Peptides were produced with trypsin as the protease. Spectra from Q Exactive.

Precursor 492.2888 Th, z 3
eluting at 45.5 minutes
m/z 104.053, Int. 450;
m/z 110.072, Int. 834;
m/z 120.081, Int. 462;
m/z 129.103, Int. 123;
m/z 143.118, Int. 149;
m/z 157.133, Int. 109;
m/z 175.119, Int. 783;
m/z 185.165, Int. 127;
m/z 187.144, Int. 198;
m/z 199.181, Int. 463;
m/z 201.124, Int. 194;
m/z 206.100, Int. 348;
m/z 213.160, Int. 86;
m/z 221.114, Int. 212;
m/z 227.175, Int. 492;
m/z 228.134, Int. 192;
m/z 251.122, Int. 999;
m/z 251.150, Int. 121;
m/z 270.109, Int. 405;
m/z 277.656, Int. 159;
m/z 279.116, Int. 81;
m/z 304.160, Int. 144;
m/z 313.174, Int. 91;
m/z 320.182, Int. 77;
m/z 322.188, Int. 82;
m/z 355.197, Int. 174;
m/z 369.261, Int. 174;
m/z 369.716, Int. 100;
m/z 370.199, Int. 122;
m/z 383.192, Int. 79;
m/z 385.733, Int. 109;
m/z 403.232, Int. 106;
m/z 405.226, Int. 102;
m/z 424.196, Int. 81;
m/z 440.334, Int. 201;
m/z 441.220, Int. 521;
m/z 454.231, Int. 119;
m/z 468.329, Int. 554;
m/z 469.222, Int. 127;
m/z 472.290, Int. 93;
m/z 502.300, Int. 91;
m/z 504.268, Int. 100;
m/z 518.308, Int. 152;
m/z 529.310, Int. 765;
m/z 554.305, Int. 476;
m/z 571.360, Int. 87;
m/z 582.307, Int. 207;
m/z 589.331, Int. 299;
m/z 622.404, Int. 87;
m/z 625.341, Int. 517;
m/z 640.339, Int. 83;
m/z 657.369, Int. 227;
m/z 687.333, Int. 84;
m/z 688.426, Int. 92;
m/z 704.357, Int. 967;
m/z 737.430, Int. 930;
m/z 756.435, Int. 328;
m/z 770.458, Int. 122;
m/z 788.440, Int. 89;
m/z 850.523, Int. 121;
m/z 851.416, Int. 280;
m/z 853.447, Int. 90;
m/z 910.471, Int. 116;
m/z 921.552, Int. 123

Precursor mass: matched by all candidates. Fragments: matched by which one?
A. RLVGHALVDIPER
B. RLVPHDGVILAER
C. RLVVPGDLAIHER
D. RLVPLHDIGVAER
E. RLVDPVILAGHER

C (RLVVPGDLAIHER).

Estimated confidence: confident
Labelled peaks:
175.119: y1 +R
304.160: y2 +E
441.220: y3 +H
221.114: y3++
554.305: y4 +I
277.656: y4++
625.341: y5 +A
313.174: y5++
369.716: y6++ +L
853.447: y7 +D
910.471: y8 +G
504.268: y9++ +P
369.261: b3 +RLV
468.329: b4 +V
622.404: b6 +PG
737.430: b7 +D
850.523: b8 +L
921.552: b9 +A
424.196: y3-NH3
440.334: a4
270.109: internal-PGD
322.188: internal-AIH
383.192: internal-PGDL
454.231: internal-PGDLA
110.072: immonium H